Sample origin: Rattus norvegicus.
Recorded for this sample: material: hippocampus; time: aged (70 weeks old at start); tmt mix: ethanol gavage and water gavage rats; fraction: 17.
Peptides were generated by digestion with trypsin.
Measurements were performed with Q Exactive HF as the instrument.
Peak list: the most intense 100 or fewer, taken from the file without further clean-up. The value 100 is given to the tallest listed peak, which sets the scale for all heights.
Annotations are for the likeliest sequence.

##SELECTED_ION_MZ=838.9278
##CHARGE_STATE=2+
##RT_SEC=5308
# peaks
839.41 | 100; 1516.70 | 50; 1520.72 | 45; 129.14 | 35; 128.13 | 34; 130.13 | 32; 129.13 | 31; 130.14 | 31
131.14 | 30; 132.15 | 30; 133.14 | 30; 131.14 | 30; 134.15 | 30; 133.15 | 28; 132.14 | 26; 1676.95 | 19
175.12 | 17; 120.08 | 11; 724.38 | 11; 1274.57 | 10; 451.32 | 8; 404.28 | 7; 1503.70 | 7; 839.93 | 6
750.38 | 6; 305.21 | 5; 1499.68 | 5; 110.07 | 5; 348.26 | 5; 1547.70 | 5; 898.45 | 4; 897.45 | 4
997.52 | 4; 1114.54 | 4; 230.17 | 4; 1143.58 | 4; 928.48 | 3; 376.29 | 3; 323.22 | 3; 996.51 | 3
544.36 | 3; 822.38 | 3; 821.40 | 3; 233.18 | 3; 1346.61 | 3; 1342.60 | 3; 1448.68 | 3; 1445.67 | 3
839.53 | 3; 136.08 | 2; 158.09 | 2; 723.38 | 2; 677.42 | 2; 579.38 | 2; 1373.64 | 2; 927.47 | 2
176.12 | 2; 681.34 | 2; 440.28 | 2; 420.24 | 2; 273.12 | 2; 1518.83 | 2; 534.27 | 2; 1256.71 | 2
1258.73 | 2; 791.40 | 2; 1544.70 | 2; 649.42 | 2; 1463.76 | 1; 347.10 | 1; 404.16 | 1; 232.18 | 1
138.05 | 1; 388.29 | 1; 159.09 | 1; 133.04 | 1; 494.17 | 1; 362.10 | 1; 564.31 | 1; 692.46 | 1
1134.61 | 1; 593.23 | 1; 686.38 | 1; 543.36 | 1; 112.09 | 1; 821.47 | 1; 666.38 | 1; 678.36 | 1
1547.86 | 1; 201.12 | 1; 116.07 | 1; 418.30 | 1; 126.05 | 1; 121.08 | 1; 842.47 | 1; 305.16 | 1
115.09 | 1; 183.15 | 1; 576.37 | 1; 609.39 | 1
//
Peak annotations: 112.09 [imm. R-NH3]; 120.08 [imm. F]; 121.08 [imm. F isotope]; 128.13 [tag reporter]; 129.13 [tag reporter]; 129.14 [tag reporter]; 130.13 [tag reporter]; 130.14 [tag reporter]; 131.14 [tag reporter]; 131.14 [tag reporter]; 132.14 [tag reporter]; 132.15 [tag reporter]; 133.04 [imm. C(cam)]; 133.14 [tag reporter]; 133.15 [tag reporter]; 134.15 [tag reporter]; 158.09 [y1-NH3]; 175.12 [y1]; 176.12 [y1 isotope]; 273.12 [y2-NH3]; 305.21 [intact tag]; 376.29 [a1]; 404.16 [y3-NH3]; 404.28 [b1]; 534.27 [y4]; 564.31 [b2]; 681.34 [y5]; 750.38 [b4]; 897.45 [b5]; 898.45 [b5 isotope]; 927.47 [y7]; 996.51 [b6]; 997.52 [b6 isotope]; 1143.58 [b7]
Putative peptide: (tmtpro)-VC(cam)GEFVFLMDR (confident)
Formula: C69[13C]7H118N16[15N]2O20S2
Monoisotopic mass: 1675.8387 Da
Precursor mass error: +1.4 ppm
Share of listed intensity explained: 55%
Bonds covered: 7 of 10